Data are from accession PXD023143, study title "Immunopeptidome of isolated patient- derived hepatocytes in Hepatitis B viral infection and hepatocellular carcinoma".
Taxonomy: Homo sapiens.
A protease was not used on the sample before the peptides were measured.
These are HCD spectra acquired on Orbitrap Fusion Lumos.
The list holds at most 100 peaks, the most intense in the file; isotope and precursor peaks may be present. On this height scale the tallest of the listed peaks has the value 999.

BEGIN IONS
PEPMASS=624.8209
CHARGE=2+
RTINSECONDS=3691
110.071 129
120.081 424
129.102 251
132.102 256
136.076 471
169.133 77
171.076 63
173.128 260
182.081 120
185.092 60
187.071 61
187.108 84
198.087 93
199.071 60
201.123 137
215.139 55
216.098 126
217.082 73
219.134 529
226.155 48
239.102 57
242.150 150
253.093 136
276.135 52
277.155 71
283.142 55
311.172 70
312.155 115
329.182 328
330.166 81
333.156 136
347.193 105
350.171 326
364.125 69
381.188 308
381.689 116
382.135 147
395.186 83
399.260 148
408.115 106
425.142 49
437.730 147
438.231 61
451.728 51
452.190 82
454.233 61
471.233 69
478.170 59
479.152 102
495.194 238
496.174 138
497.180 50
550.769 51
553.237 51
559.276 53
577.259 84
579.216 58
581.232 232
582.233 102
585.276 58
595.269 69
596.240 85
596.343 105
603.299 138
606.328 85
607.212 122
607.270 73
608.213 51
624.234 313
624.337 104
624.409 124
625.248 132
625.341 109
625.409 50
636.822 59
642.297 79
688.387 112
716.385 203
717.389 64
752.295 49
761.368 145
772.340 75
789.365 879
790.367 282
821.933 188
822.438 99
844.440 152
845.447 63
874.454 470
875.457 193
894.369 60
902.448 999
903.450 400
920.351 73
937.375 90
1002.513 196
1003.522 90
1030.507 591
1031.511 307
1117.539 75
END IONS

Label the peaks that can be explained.
120.081 F immonium; 132.102 y1; 187.071 b2; 201.123 y2-H2O; 219.134 y2; 329.182 y3-H2O; 330.166 y3-NH3; 347.193 y3; 395.186 b7²⁺; 451.728 b8²⁺; 471.233 b4; 559.276 b10²⁺; 585.276 b5; 642.297 b6; 761.368 a7; 772.340 b7-NH3; 789.365 b7; 790.367 b7 isotope; 874.454 a8; 875.457 a8 isotope; 902.448 b8; 903.450 b8 isotope; 1002.513 a9; 1003.522 a9 isotope; 1030.507 b9; 1031.511 b9 isotope; 1117.539 b10

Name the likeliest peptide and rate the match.
ADQRNGFIQSL
Chance of being right: 99%

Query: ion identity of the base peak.
The ion b8 gives the peak at m/z 902.448; it corresponds to the first 8 residues (ADQRNGFI), charge 1+.